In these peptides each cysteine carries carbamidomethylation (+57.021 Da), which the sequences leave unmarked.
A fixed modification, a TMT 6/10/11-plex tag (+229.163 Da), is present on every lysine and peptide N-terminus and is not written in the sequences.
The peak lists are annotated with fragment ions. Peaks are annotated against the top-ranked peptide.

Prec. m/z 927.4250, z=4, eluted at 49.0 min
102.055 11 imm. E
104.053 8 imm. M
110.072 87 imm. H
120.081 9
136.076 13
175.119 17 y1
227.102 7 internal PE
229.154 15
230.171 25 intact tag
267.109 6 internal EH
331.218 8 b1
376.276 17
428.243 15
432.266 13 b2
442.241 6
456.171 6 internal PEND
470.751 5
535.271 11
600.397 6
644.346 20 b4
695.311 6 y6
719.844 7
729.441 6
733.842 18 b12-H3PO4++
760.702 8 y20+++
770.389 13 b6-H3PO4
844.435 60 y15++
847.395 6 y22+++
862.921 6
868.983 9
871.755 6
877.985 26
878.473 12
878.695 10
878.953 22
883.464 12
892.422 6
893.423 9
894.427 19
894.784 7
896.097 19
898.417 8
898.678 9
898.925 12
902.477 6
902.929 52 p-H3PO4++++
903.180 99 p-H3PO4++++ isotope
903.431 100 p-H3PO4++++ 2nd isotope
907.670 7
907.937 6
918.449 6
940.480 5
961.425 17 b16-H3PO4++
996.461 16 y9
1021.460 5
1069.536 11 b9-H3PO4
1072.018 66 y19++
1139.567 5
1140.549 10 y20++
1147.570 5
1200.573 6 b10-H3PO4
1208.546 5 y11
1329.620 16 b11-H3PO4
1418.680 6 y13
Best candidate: TTPDGS[+79.9663]IGEMEHPENDLRPLPDVAMTGTCTR, probability 99%
Formula: C147[13C]4H246N42[15N]O57PS3
Calculated monoisotopic mass: 3705.6677 Da
Explained intensity: 67%
Cleavages seen: 12 of 30
Protein match: Protocadherin 1 (Pcdh1, F7BJK1)
Observed mass: 3705.671 Da
Order not shown by the fragments: P3-D4, G5-E9, M10-E11, P13-D16, L17-R18, P19-L20, P21-D22, V23-M25, T26-T30

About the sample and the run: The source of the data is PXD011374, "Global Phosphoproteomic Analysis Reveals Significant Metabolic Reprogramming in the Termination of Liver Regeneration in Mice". Sample source (organism): Mus musculus. Conditions of this sample: material: liver; extract: phosphopeptides (IMAC enrichment). Digestion protease: trypsin. Precursors were fragmented using HCD; instrument: Q Exactive Plus.